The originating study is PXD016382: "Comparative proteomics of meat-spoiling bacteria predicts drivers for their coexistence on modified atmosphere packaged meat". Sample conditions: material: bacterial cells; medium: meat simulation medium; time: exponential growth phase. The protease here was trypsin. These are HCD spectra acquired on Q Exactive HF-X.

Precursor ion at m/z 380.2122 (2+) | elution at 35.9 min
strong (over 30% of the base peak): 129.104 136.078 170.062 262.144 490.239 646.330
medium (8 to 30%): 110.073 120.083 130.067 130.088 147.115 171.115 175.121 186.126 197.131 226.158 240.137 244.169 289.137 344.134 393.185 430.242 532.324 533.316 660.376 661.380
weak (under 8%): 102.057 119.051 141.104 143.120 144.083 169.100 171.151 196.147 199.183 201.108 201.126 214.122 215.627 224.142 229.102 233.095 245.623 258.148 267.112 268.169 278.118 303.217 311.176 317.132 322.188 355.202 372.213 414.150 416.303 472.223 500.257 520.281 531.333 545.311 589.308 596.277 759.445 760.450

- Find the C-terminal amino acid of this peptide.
  Lysine, i.e. K.

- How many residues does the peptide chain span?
  Peptide length = 7 residues.

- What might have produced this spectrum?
  - LGVPMDK - 99%

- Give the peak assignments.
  {"y1": 147.115, "y2": 262.144, "y3": 393.185, "y4": 490.239, "y4²⁺": 245.623, "y5": 589.308, "y6": 646.330, "b2": 171.115, "y1-H2O": 129.104, "y1-NH3": 130.088, "a2": 143.120, "internal PMD": 344.134}

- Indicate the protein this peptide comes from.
  LexA repressor (lexA, A0A2R8A0E7, Carnobacterium divergens), residues 77 to 83.

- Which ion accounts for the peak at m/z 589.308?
  Peak at m/z 589.308, assigned y5: the last 5 residues (VPMDK), charge 1+.

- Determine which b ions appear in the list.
  b2.

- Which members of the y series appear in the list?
  y1, y2, y3, y4, y5 and y6.